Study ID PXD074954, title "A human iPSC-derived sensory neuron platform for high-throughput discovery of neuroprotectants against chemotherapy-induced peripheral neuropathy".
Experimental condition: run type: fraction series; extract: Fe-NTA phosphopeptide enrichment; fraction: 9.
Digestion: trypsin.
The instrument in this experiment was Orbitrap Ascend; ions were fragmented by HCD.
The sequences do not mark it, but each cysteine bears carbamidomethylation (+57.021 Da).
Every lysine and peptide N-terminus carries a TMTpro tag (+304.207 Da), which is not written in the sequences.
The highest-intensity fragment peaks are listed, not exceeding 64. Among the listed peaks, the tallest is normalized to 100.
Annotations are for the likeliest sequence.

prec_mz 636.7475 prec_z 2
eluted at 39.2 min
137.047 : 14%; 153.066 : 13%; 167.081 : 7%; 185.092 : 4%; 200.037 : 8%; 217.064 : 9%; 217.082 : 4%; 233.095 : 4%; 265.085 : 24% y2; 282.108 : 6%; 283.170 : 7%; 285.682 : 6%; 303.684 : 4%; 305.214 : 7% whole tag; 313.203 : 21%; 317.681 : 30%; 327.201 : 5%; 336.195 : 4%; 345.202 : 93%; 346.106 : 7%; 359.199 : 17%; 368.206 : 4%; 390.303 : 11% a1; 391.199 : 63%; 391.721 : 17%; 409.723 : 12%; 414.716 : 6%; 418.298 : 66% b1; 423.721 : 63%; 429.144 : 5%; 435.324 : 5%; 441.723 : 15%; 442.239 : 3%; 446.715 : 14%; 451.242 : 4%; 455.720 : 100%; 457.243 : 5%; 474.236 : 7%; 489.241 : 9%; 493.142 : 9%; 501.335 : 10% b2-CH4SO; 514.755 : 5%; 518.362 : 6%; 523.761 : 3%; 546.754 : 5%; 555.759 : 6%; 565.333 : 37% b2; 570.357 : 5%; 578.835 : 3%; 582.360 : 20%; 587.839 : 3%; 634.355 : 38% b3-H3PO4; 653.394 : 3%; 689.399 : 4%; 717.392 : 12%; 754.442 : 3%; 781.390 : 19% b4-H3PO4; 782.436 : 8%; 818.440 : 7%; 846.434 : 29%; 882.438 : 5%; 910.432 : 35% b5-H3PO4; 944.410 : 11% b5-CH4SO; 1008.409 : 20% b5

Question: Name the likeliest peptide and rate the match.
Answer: LM[Oxidation]S[Phospho]M[Oxidation]EMD
Chance of being right: 99%
Next best: none